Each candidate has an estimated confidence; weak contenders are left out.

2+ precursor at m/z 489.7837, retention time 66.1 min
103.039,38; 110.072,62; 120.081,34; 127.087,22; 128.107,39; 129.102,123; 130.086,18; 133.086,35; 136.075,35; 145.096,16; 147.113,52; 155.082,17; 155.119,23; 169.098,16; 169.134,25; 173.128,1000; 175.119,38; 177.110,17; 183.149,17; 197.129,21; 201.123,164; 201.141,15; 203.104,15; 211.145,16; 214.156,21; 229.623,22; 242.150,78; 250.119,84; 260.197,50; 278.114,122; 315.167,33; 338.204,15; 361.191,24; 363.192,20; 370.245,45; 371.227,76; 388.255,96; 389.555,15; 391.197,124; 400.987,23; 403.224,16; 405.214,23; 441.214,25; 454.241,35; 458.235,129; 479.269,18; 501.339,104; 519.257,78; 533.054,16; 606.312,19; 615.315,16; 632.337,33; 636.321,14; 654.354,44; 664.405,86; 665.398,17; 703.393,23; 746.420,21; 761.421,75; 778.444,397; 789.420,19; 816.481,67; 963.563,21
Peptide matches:
1) TVNYIQLK [99%]
Modifications: none; Theoretical neutral mass: 977.5546 Da; Matched intensity: 70%; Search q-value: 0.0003; Protein: Twinfilin-2 (Twf2, Q9Z0P5); Protein positions: 197-204; Neutral mass: 977.553 Da; Residues the ladder does not order: T1-V2
Fragment annotation: y1-H2O 129.102, y1-NH3 130.086, immonium Y 136.075, y1 147.113, a2 173.128, b2 201.123, internal-NY-CO 250.119, y2 260.197, internal-NY 278.114, b3 315.167, y3-H2O 370.245, y3-NH3 371.227, y3 388.255, internal-NYI 391.197, internal-YIQ 405.214, y4 501.339, internal-NYIQ 519.257, y5 664.405, y6-NH3 761.421, y6 778.444
Apparently also in the isolation window: LQQHPVLPVPGER (3+), giving y1 175.119, b2 242.150, y4 458.235, y6 654.354, b6 703.393, y9 963.563

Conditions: This one is from Mus musculus. Digestion protease: trypsin. Run on Orbitrap Exploris 480, fragmented with HCD.